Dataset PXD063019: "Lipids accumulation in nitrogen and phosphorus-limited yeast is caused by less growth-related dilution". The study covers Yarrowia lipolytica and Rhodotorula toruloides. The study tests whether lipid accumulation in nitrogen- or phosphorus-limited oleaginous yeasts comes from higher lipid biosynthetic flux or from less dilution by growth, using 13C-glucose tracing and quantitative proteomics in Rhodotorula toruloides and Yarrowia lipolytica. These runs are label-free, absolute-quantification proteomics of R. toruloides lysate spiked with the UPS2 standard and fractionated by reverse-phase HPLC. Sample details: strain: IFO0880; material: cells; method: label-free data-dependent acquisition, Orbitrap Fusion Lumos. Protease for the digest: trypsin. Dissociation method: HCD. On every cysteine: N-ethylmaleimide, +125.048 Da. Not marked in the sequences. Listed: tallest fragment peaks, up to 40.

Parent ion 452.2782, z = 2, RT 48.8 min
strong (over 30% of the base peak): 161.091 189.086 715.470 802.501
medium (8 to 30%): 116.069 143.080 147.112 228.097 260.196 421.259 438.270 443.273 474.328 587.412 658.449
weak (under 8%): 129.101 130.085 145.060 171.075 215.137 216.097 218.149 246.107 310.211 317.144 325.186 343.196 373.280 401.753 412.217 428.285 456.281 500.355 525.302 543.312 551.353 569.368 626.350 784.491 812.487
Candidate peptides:
- TSGALTLIK (confidence 99%)
Modifications: none; Chemical formula: C40H74N10O13; Calculated monoisotopic mass: 902.5437 Da; Bonds covered: 8 of 8; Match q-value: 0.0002
Interpreted peaks: 129.101 is y1-H2O | 130.085 is y1-NH3 | 145.060 is internal SG | 147.112 is y1 | 161.091 is a2 | 171.075 is b2-H2O | 189.086 is b2 | 215.137 is internal LT | 216.097 is internal SGA | 228.097 is b3-H2O | 246.107 is b3 | 260.196 is y2 | 317.144 is b4 | 343.196 is internal GALT | 373.280 is y3 | 401.753 is y8++ | 412.217 is b5-H2O | 443.273 is p-H2O++ | 474.328 is y4 | 587.412 is y5 | 626.350 is b7-H2O | 658.449 is y6 | 715.470 is y7 | 784.491 is y8-H2O | 802.501 is y8